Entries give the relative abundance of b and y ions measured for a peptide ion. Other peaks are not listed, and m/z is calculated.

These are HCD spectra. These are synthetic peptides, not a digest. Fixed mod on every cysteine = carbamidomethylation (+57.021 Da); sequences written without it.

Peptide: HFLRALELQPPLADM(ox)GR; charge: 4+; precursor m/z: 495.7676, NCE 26
[175.119,3%](y1) [232.140,1%](y2) [283.124,3%](y5 2+) [285.135,2%](b2) [370.214,9%](b9 3+)
[379.176,5%](y3) [388.192,6%](y7 2+) [402.565,2%](b10 3+) [434.245,11%](b7 2+) [436.718,41%](y8 2+)
[490.787,31%](b8 2+) [494.203,12%](y4) [496.289,46%](b13 3+) [554.817,100%](b9 2+) [557.290,1%](y10 2+)
[565.240,30%](y5) [603.343,4%](b10 2+) [651.870,2%](b11 2+) [678.324,11%](y6) [775.377,17%](y7)
[867.484,4%](b7) [872.429,5%](y8) [980.568,7%](b8) [1108.626,3%](b9)

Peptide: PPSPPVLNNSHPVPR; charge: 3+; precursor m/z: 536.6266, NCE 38
[175.119,9%](y1) [186.124,1%](y3 2+) [195.113,11%](b2) [234.650,3%](y4 2+) [272.172,20%](y2)
[282.145,13%](b3) [303.180,5%](y5 2+) [371.240,4%](y3) [379.198,4%](b4) [403.717,1%](y7 2+)
[460.738,3%](y8 2+) [468.293,100%](y4) [517.281,11%](y9 2+) [566.815,5%](y10 2+) [570.793,1%](b11 2+)
[575.319,13%](b6) [605.352,13%](y5) [615.341,34%](y11 2+) [663.867,52%](y12 2+) [688.403,5%](b7)
[692.384,7%](y6) [707.383,4%](y13 2+) [717.380,1%](b14 2+) [755.910,1%](y14 2+) [802.446,5%](b8)
[806.427,6%](y7) [916.489,2%](b9) [920.470,11%](y8) [1003.521,3%](b10) [1033.554,10%](y9)
[1132.622,4%](y10) [1229.675,11%](y11) [1326.728,1%](y12) [1413.760,1%](y13)

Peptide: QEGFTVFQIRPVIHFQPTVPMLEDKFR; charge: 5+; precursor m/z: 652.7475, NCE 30
[175.119,9%](y1) [225.645,6%](y3 2+) [258.108,10%](b2) [283.158,9%](y4 2+) [322.187,7%](y2)
[347.680,5%](y5 2+) [404.222,14%](y6 2+) [444.904,7%](y11 3+) [450.282,9%](y3) [518.268,55%](y8 2+)
[565.309,24%](y4) [567.802,4%](y9 2+) [582.299,4%](y14 3+) [600.658,4%](b15 3+) [643.344,7%](b16 3+)
[652.343,100%](b11 2+) [653.017,28%](y16 3+) [666.853,49%](y11 2+) [694.352,43%](y5) [730.882,5%](y12 2+)
[737.402,21%](y18 3+) [804.416,9%](y13 2+) [807.436,32%](y6) [818.431,18%](b21 3+) [866.805,16%](y21 3+)
[872.946,5%](y14 2+) [900.483,6%](b15 2+) [933.511,7%](y23 3+) [938.476,8%](y7) [1035.529,27%](y8)

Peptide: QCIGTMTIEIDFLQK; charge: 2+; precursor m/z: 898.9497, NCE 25
[147.113,12%](y1) [275.171,13%](y2) [289.096,48%](b2) [402.181,18%](b3) [535.324,30%](y4)
[650.351,40%](y5) [763.435,35%](y6) [892.477,80%](y7) [1005.562,41%](y8) [1106.609,100%](y9)
[1237.650,56%](y10) [1338.697,11%](y11) [1395.719,42%](y12) [1508.803,13%](y13)

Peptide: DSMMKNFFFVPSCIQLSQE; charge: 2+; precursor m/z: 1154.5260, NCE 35
[148.060,22%](y1) [276.119,17%](y2) [334.107,28%](b3) [363.151,20%](y3) [465.147,16%](b4)
[476.235,17%](y4) [604.294,23%](y5) [707.285,25%](b6) [854.354,29%](b7) [1001.422,11%](b8)
[1061.493,100%](y9) [1148.490,17%](b9) [1247.559,40%](b10)

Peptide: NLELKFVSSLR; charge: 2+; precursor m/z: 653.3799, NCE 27
[175.119,8%](y1) [228.134,79%](b2) [357.177,66%](b3) [375.235,7%](y3) [418.753,3%](y7 2+)
[462.267,28%](y4) [470.261,24%](b4) [475.295,14%](y8 2+) [539.816,31%](y9 2+) [561.336,29%](y5)
[596.358,21%](y10 2+) [598.356,3%](b5) [708.404,100%](y6) [745.424,11%](b6) [836.499,69%](y7)
[844.493,9%](b7) [931.525,2%](b8) [949.583,58%](y8) [1078.625,48%](y9) [1131.641,3%](b10)

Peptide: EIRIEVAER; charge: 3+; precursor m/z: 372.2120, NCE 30
[175.119,41%](y1) [188.103,3%](y3 2+) [237.637,1%](y4 2+) [243.134,2%](b2) [304.162,29%](y2)
[375.199,100%](y3) [399.235,7%](b3) [436.751,19%](y7 2+) [474.267,40%](y4) [493.293,8%](y8 2+)
[512.319,2%](b4) [603.310,7%](y5) [641.362,10%](b5) [716.394,1%](y6)

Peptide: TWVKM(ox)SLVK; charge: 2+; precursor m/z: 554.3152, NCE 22
[147.113,32%](y1) [246.181,13%](y2) [288.134,98%](b2) [387.203,21%](b3) [410.752,19%](y7 2+)
[431.728,4%](b7 2+) [446.297,5%](y4) [481.262,3%](b8 2+) [503.791,22%](y8 2+) [515.298,3%](b4)
[593.333,17%](y5) [662.333,3%](b5) [721.428,47%](y6) [749.365,2%](b6) [820.496,100%](y7)
[862.449,12%](b7) [961.518,26%](b8)

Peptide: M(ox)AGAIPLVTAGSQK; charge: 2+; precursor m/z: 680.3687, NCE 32
[147.113,2%](y1) [219.080,25%](b2) [275.171,1%](y2) [276.101,20%](b3) [347.138,57%](b4)
[362.203,2%](y3) [419.225,7%](y4) [450.761,4%](y9 2+) [460.222,10%](b5) [490.262,7%](y5)
[507.303,1%](y10 2+) [557.275,1%](b6) [591.310,15%](y6) [670.359,1%](b7) [690.378,7%](y7)
[769.428,1%](b8) [803.462,3%](y8) [900.515,100%](y9) [1013.599,11%](y10) [1084.636,3%](y11)
[1141.658,9%](y12) [1212.695,2%](y13)

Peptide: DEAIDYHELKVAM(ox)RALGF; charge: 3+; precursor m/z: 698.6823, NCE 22
[166.086,18%](y1) [223.108,4%](y2) [245.077,53%](b2) [316.114,57%](b3) [429.198,17%](b4)
[440.739,4%](y8 2+) [504.787,4%](y9 2+) [544.225,4%](b5) [561.329,12%](y10 2+) [607.788,4%](b10 2+)
[625.850,6%](y11 2+) [657.322,9%](b11 2+) [694.379,18%](y12 2+) [710.365,4%](y6) [775.911,20%](y13 2+)
[781.403,7%](y7) [833.424,100%](y14 2+) [880.471,10%](y8) [889.967,51%](y15 2+) [925.485,78%](y16 2+)
[936.470,7%](b16 2+) [964.980,6%](b17 2+) [1086.474,3%](b9)

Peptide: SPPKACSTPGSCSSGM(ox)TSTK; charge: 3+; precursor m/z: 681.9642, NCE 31
[185.092,20%](b2) [407.684,4%](y8 2+) [487.700,6%](y9 2+) [608.253,100%](y12 2+) [640.297,11%](y6)
[641.308,11%](b6) [727.329,18%](y7) [728.340,7%](b7) [814.361,33%](y8) [829.387,42%](b8)
[930.400,27%](y18 2+) [974.392,19%](y9) [983.461,5%](b10) [1061.424,7%](y10) [1118.445,17%](y11)
[1215.498,27%](y12)

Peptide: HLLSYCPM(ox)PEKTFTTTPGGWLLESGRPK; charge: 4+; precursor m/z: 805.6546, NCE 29
[147.113,9%](y1) [244.166,18%](y2) [251.150,62%](b2) [364.234,15%](b3) [387.684,12%](b6 2+)
[393.727,13%](y7 2+) [436.210,5%](b7 2+) [450.269,13%](y8 2+) [451.266,5%](b4) [457.288,17%](y4)
[543.309,10%](y9 2+) [544.320,46%](y5) [571.819,9%](y10 2+) [614.330,10%](b5) [648.857,68%](y12 2+)
[673.363,74%](y6) [699.380,10%](y13 2+) [702.372,6%](y19 3+) [712.336,7%](b19 3+) [774.360,46%](b6)
[774.362,46%](b20 3+) [786.447,100%](y7) [816.086,6%](y22 3+) [899.531,35%](y8) [924.486,9%](y17 2+)
[962.453,21%](b16 2+) [990.489,14%](y26 3+) [1018.448,25%](b8) [1068.000,18%](b19 2+) [1101.581,13%](y20 2+)
[1161.040,10%](b20 2+) [1199.653,11%](y11) [1296.706,28%](y12)

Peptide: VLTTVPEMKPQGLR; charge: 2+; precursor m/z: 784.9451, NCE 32
[175.119,1%](y1) [213.160,10%](b2) [314.207,3%](b3) [345.224,1%](y3) [415.255,4%](b4)
[473.283,1%](y4) [479.761,1%](y8 2+) [514.324,1%](b5) [528.287,22%](y9 2+) [570.336,9%](y5)
[577.821,3%](y10 2+) [628.345,1%](y11 2+) [678.869,4%](y12 2+) [698.431,3%](y6) [735.411,1%](y13 2+)
[829.471,6%](y7) [958.514,3%](y8) [1055.567,100%](y9) [1154.635,6%](y10) [1255.683,4%](y11)
[1356.730,6%](y12)